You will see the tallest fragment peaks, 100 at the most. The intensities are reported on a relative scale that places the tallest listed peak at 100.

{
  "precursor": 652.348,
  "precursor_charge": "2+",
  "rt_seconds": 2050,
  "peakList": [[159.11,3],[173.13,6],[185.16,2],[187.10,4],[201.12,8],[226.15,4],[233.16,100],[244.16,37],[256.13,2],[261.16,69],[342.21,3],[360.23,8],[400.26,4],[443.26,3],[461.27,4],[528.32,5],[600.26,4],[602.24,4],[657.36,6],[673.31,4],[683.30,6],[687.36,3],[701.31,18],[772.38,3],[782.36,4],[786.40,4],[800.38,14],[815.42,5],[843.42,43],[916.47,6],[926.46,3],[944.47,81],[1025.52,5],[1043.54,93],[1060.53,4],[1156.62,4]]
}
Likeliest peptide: FIVTGEEQGVPK (almost certain, 99%)
Mods: none; Chemical formula: C59H94N14O19; Monoisotopic mass: 1302.6820 Da; Backbone bonds with an ion: 9 of 11; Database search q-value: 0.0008; Protein: Methylmalonyl-CoA mutase, mitochondrial (Mmut, D3ZKG1); Position in protein: 282-293; Neutral mass: 1302.681 Da; Cleavage: one end was not made by the enzyme; Order not fixed by the main ion series: G9-V10, P11-K12
Labelled peaks: {"int. VT-CO": 173.13, "int. VT": 201.12, "y2-H2O": 226.15, "a2": 233.16, "y2": 244.16, "b2": 261.16, "b3-H2O": 342.21, "b3": 360.23, "y4": 400.26, "b4-H2O": 443.26, "b4": 461.27, "y5": 528.32, "y6": 657.36, "y7": 786.40, "y8": 843.42, "y9-H2O": 926.46, "y9": 944.47, "y10-H2O": 1025.52, "y10": 1043.54, "b10": 1060.53, "y11": 1156.62}

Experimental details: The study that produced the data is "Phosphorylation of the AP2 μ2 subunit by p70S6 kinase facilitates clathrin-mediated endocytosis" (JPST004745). The sample was taken from Rattus rattus. Ap2m1 (μ2) protein analysed for phosphosites on an LTQ Orbitrap Elite. The sample was digested using trypsin. Instrument used: LTQ Orbitrap Elite.